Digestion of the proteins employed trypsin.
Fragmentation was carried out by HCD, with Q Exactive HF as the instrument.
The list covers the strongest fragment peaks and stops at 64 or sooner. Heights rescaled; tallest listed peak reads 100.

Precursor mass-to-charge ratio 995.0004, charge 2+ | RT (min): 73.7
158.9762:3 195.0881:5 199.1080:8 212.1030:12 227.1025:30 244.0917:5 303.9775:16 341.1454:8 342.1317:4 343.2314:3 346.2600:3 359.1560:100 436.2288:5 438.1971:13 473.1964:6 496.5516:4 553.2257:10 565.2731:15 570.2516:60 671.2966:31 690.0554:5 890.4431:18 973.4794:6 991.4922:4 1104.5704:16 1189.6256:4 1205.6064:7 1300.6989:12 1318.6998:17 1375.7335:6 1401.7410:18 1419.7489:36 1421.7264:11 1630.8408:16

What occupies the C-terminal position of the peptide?
N (asparagine).

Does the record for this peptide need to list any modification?
No reportable modification.

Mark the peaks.
- b2, 195.09
- internal TP, 199.11
- internal PN, 212.10
- internal EP, 227.10
- y2-18, 244.09
- y3-18, 341.15
- y3-17, 342.13
- y3, 359.16
- b4, 436.23
- internal PNPE, 438.20
- y4, 473.20
- y5-17, 553.23
- b5, 565.27
- y5, 570.25
- y6, 671.30
- b8, 890.44
- b9-18, 973.48
- b9, 991.49
- b10, 1104.57
- b11, 1205.61
- b12-18, 1300.70
- b12, 1318.70
- b13-18, 1401.74
- b13, 1419.75
- b15, 1630.84

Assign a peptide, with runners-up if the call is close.
- GHLQEPEVTLTLTPNPEN | near certain, 99%

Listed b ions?
b2, b4, b5, b8, b9, b10, b11, b12, b13 and b15.

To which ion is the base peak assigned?
The ion y3 gives the peak at m/z 359.1560; it corresponds to the last 3 residues (PEN), charge 1+.

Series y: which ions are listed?
y3, y4, y5 and y6.